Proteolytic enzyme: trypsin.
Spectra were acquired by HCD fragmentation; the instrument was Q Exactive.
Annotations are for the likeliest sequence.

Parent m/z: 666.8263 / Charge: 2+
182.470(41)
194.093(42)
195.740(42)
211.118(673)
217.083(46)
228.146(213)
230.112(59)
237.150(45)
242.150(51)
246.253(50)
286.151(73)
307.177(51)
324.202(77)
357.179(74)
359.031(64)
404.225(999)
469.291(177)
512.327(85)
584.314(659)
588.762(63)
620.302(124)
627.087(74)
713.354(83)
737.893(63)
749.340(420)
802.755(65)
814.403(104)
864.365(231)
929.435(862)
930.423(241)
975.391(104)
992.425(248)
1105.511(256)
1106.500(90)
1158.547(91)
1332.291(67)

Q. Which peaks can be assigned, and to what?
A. y3 404.225; y5 620.302; y6 749.340; y7 864.365; y8 992.425; y9 1105.511; b2 228.146; b4 469.291; b5 584.314; b6 713.354; b6 2+ 357.179; b7 814.403; b8 929.435; b10 1158.547; y2-NH3 286.151; y8-NH3 975.391; b2-NH3 211.118; b3-NH3 324.202; int TD 217.083; int TQ 230.112; int LQ 242.150

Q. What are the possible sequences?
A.
1. ARLQDETDTQR, probability 99%

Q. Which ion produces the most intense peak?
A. The ion y3 accounts for m/z 404.225: the last 3 residues (TQR), charge 1+.

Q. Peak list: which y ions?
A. y3, y5, y6, y7, y8 and y9.

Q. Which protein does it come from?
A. Uncharacterized protein (LMXM_16_1550, E9AQW8), residues 828 to 838.